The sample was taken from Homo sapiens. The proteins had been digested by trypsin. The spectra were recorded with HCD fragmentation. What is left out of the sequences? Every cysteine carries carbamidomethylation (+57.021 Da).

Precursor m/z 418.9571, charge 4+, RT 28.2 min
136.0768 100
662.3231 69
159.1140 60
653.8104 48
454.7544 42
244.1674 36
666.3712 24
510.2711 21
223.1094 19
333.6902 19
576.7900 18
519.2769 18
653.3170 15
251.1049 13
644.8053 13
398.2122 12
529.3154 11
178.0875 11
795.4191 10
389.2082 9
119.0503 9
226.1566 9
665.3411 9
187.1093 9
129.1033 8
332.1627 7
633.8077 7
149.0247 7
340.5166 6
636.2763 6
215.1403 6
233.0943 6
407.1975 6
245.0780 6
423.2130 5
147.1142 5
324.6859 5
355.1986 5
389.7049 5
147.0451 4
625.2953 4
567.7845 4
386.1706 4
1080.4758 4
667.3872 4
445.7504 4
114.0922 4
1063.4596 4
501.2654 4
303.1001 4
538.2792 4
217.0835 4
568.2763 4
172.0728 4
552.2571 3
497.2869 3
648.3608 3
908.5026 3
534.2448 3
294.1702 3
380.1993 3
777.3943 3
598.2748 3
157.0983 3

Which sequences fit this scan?
YSVGNDELEHREPK (99%)

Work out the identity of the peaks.
129.1033  y1-H2O
136.0768  imm Y
147.1142  y1
157.0983  internal VG
172.0728  internal GN
187.1093  y3^2+
217.0835  internal DE-CO
223.1094  a2
226.1566  y2-H2O
233.0943  b2-H2O
244.1674  y2
245.0780  internal DE
251.1049  b2
294.1702  internal HR
324.6859  y5-H2O^2+
332.1627  b3-H2O
333.6902  y5^2+
355.1986  y3-H2O
386.1706  internal VGND
389.2082  y6-H2O^2+
398.2122  y6^2+
407.1975  b4
423.2130  internal EHR
445.7504  y7-H2O^2+
454.7544  y7^2+
510.2711  y8-H2O^2+
519.2769  y8^2+
529.3154  y4
552.2571  internal EHRE
567.7845  y9-H2O^2+
568.2763  y9-NH3^2+
576.7900  y9^2+
625.2953  y10-NH3^2+
633.8077  y10^2+
648.3608  y5-H2O
653.3170  y11-H2O^2+
653.8104  y11-NH3^2+
662.3231  y11^2+
666.3712  y5
795.4191  y6
908.5026  y7

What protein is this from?
Sterile alpha motif domain-containing protein 15 (SAMD15, Q9P1V8), residues 432 to 445.

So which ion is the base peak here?
The peak at m/z 136.0768 is assigned to imm Y, which represents the immonium ion of tyrosine.

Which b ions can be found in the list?
b2 and b4.

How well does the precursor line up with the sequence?
The error is +8.4 ppm relative to the theoretical m/z of 418.9536.